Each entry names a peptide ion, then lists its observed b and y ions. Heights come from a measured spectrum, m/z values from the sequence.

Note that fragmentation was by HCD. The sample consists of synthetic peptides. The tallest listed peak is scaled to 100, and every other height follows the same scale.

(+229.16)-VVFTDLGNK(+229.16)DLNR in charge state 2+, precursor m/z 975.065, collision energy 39
175.119 23 y1
289.162 4 y2
329.239 100 b1
402.246 66 y3
428.307 53 b2
517.273 7 y4
575.375 17 b3
579.843 19 y8++
676.423 7 b4
761.415 5 y11++
774.445 9 b10++
791.450 38 b5
810.949 4 y12++
830.987 3 b11++
874.531 5 y5
888.009 4 b12++
904.534 4 b6
961.556 4 b7
1045.595 10 y7
1075.599 3 b8
1158.679 37 y8
1273.706 6 y9
1374.754 8 y10
1521.822 8 y11
1547.883 3 b10
1620.891 7 y12

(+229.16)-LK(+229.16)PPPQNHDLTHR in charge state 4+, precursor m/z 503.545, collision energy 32
175.119 61 y1
312.178 5 y2
343.254 5 b1
350.760 100 b2++
389.701 37 y6++
399.286 24 b3++
413.226 22 y3
446.723 11 y7++
447.812 6 b4++
457.615 22 b8+++
495.957 85 b9+++
526.310 62 y4
533.652 13 b10+++
560.368 58 b6++
607.805 9 y10++
613.021 17 b12+++
617.390 92 b7++
641.337 82 y5
656.331 12 y11++
700.512 13 b2
778.395 20 y6
892.438 17 y7
1117.550 5 y9

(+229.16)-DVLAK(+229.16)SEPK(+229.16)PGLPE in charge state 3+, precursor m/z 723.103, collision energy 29
245.113 77 y2
345.197 23 b1
358.197 5 y3
444.266 15 b2
483.795 5 y7++
493.326 18 b5++
512.271 28 y5
536.842 13 b6++
557.350 13 b3
601.363 100 b7++
628.387 8 b4
649.890 3 b8++
770.461 8 y10++
805.980 8 y11++
828.519 44 b9++
862.522 15 y12++
869.529 15 y6
905.556 10 b11++
912.056 18 y13++
962.098 28 b12++
966.582 33 y7
1182.657 5 y9
1201.719 8 b7